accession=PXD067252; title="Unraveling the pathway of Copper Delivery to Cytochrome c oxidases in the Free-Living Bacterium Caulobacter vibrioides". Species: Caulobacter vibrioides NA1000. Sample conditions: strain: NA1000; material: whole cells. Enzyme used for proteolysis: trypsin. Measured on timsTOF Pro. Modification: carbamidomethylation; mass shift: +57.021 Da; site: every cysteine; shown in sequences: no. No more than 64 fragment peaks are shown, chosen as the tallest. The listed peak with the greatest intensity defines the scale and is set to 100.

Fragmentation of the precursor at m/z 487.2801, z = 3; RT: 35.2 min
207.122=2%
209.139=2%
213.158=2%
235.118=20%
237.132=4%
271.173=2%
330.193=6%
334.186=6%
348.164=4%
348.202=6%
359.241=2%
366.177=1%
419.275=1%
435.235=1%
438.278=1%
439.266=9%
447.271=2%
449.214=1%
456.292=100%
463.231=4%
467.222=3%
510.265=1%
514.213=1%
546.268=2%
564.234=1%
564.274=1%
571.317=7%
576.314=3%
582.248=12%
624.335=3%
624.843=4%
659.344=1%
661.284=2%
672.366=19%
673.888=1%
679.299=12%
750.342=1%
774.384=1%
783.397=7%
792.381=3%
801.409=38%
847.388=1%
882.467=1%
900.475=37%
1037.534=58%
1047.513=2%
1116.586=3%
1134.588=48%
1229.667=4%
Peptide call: LVIPHVETDPALR [99%]
Mods: none
Formula: C66H110N18O19
Monoisotopic mass: 1458.8195 Da
Matched intensity: 90%
Bond coverage: 9 of 12
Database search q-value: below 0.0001
Neutral mass: 1458.818 Da
Residues whose order the peaks leave open: L1-V2, A11-R13
Fragment annotation: y3 (359.241); y4 (456.292); y5 (571.317); y6 (672.366); y7 (801.409); y8 (900.475); y9 (1037.534); y10 (1134.588); y11 2+ (624.335); b2 (213.158); y2-NH3 (271.173); y4-H2O (438.278); y4-NH3 (439.266); y7-H2O (783.397); y8-H2O (882.467); y9-H2O 2+ (510.265); y10-H2O (1116.586); y11-H2O (1229.667); int PH-CO (207.122); int HV-CO (209.139); int PH (235.118); int HV (237.132); int PHV (334.186); int HVE-H2O (348.164); int IPH (348.202); int HVE (366.177); int VIPH (447.271); int PHVE (463.231); int HVET (467.222); int PHVET (564.274); int PHVETD (679.299)